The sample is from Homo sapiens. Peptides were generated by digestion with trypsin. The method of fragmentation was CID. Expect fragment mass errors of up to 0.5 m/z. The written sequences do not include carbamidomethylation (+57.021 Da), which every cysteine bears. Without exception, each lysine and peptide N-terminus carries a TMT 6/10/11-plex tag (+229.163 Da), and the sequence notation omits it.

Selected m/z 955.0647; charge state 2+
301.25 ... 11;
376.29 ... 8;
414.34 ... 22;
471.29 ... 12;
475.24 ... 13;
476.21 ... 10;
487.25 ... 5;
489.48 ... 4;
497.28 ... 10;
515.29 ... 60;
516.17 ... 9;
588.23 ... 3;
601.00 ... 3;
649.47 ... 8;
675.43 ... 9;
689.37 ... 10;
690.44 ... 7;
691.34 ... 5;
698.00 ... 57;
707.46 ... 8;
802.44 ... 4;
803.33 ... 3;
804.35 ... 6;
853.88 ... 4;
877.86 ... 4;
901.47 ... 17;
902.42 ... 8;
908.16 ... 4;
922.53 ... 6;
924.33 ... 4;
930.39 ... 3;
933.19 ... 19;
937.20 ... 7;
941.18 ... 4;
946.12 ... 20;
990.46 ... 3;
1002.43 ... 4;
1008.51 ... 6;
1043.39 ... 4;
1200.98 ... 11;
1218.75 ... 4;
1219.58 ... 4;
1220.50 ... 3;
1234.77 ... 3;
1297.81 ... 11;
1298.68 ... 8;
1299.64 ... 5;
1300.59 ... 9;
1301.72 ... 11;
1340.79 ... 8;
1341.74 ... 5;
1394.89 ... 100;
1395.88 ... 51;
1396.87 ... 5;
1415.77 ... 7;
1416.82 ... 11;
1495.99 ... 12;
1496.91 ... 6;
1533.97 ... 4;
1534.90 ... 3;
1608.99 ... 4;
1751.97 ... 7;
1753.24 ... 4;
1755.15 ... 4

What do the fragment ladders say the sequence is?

The precursor is at m/z 955.0647, its charge is 2+, and its neutral mass is 1908.115 Da.

y series, reading in from the C-terminus, initial value water plus a proton (19.018):
y1 376.29: +357.27 = K(+229.16)
y2 489.48: +113.19 = L/I
y3 675.43: +185.95 = W
y4 804.35: +128.92 = E
y5 901.47: +97.12 = P
y6 1002.43: +100.96 = T
y8 1200.98: +198.55 = a gap that fits P + T, or V + V (order open)
y9 1297.81: +96.83 = P
y10 1394.89: +97.08 = P
y11 1495.99: +101.10 = T
y12 1608.99: +113.00 = L/I
Gap between the last y ion and the whole peptide (MH+): 300.13 = A with the terminal +229.16

The b-ion series, read from the N-terminus, with a start of 1.007 (one proton):
b1 301.25: +300.24 = A with the terminal +229.16
b2 414.34: +113.09 = L/I
b3 515.29: +100.95 = T
b? 1008.51: +493.22 = an unassigned stretch
b? 1234.77: +226.26 = a gap that fits E + P, or L/I + L/I (order open)
b? 1533.97: +299.20 = a gap that fits L/I + W (order open)
MH+ - H2O - last b ion: 357.14 = K(+229.16)

The steps fix ALTPP[198.55 Da]TPEWLK, where a mass stands for residues that they leave open. Each L may be isoleucine.

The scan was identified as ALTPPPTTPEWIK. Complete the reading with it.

Gap 198.55 -> PT (198.100)
The peptide's calculated mass is 1908.113 Da.

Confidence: firm, 99%
Assigned peaks: 1394.89 (y(10)); 515.29 (b(3)); 698.00 (y(10)^2+); 1395.88 (y(10) isotope); 414.34 (b(2)); 946.12 (precursor-H2O^2+); 901.47 (y(5)); 1495.99 (y(11)); 471.29 (y(2)-H2O); 1200.98 (y(8)); 301.25 (b(1)); 1297.81 (y(9)); 497.28 (b(3)-H2O); 516.17 (b(3) isotope); 675.43 (y(3)); 1298.68 (y(9) isotope); 902.42 (y(5) isotope); 649.47 (y(9)^2+); 376.29 (y(1)); 1008.51 (b(8)); 1496.91 (y(11) isotope); 804.35 (y(4)); 487.25 (a(3)); 1533.97 (b(12)); 1002.43 (y(6)); 1608.99 (y(12)); 489.48 (y(2)); 1234.77 (b(10)); 1534.90 (b(12) isotope); 601.00 (y(8)^2+)